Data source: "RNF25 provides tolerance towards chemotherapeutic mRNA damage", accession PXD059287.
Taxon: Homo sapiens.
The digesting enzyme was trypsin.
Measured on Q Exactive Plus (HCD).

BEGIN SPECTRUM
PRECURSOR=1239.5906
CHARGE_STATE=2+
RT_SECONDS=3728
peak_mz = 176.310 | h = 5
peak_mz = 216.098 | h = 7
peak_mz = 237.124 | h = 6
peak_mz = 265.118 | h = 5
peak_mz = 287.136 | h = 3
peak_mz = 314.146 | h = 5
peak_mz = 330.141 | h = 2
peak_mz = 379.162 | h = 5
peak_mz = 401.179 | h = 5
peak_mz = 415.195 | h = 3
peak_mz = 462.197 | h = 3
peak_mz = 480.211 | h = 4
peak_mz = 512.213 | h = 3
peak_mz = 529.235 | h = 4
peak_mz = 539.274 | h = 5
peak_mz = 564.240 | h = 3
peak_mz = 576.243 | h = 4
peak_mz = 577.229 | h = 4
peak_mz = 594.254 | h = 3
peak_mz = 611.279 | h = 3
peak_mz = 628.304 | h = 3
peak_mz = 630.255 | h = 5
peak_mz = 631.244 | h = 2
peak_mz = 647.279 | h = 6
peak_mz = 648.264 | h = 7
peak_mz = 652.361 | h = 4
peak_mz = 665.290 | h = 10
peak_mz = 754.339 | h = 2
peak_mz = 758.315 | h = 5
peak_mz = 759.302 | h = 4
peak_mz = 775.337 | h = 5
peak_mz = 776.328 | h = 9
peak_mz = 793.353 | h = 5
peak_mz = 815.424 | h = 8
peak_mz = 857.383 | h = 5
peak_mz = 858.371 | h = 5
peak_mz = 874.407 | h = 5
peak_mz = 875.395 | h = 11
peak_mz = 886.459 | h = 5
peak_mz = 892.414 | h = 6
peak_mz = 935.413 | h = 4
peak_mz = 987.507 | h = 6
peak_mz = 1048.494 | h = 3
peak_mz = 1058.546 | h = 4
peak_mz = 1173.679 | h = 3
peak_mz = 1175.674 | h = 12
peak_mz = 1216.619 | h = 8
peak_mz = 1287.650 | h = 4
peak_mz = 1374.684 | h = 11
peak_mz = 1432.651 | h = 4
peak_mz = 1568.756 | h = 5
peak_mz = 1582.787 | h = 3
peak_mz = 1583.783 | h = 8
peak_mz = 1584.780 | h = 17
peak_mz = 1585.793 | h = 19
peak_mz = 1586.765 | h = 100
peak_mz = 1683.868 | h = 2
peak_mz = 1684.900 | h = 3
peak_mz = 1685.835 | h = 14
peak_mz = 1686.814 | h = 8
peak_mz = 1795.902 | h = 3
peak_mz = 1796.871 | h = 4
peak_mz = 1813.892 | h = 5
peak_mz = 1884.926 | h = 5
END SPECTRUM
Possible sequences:
- TYNTNAQVPDSAGTATAYLC[+125.0477]GVK[+8.0142]: 90%
Source protein: Alkaline phosphatase, tissue-nonspecific isozyme (ALPL, P05186); Precursor neutral mass: 2477.167 Da
Labelled peaks:
y4 539.27
y5 652.36
y6 815.42
y7 886.46
y8 987.51
y9 1058.55
y11 1216.62
y12 1287.65
y13 1374.68
y15 1586.77
y16 1685.84
y17 1813.89
y18 1884.93
b2 265.12
b3 379.16
b4 480.21
b5 594.25
b6 665.29
b7 793.35
b8 892.41
y15-H2O 1568.76
y17-NH3 1796.87
b4-H2O 462.20
b5-H2O 576.24
b5-NH3 577.23
b6-H2O 647.28
b6-NH3 648.26
b7-H2O 775.34
b7-NH3 776.33
b8-H2O 874.41
b8-NH3 875.40
a2 237.12
int(NT) 216.10
int(TNA) 287.14
int(NAQ) 314.15
int(NTN) 330.14
int(NTNA) 401.18
int(TNAQ) 415.20